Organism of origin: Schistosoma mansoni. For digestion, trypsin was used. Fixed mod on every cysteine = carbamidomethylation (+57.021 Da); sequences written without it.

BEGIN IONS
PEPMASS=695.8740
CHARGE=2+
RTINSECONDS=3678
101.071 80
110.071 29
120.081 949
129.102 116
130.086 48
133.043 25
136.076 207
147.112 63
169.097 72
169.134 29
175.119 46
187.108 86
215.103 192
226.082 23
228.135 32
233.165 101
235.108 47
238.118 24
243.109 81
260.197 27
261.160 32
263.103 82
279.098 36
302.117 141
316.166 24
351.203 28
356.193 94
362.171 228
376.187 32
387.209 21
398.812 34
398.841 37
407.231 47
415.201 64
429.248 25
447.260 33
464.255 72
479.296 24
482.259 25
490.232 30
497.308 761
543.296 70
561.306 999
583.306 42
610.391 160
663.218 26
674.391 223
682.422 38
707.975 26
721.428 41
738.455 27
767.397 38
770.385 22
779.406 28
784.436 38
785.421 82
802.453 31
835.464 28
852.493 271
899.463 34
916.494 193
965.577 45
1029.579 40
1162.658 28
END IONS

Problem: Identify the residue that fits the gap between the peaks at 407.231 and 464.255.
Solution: For a gap of 57.024, the match is glycine (G), with residue mass 57.021.

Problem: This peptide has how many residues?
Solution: A total of 12 residues.

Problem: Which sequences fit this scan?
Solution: VDFLNQLPGM(ox)LK
Match confidence: 99%

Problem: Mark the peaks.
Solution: 101.071 = immonium Q, 120.081 = immonium F, 129.102 = y1-H2O, 130.086 = y1-NH3, 147.112 = y1, 187.108 = a2, 215.103 = b2, 228.135 = int(LN), 233.165 = int(FL-CO), 235.108 = int(DF-CO), 243.109 = int(NQ), 260.197 = y2, 261.160 = int(FL), 263.103 = int(DF), 302.117 = int(PGM(ox)), 356.193 = int(LNQ), 362.171 = b3, 376.187 = int(DFL), 407.231 = y3, 415.201 = int(LPGM(ox)), 464.255 = y4, 490.232 = int(DFLN), 497.308 = y5-CH4SO, 561.306 = y5, 610.391 = y6-CH4SO, 674.391 = y6, 738.455 = y7-CH4SO, 785.421 = y7-NH3, 802.453 = y7, 852.493 = y8-CH4SO, 899.463 = y8-NH3, 916.494 = y8, 965.577 = y9-CH4SO, 1029.579 = y9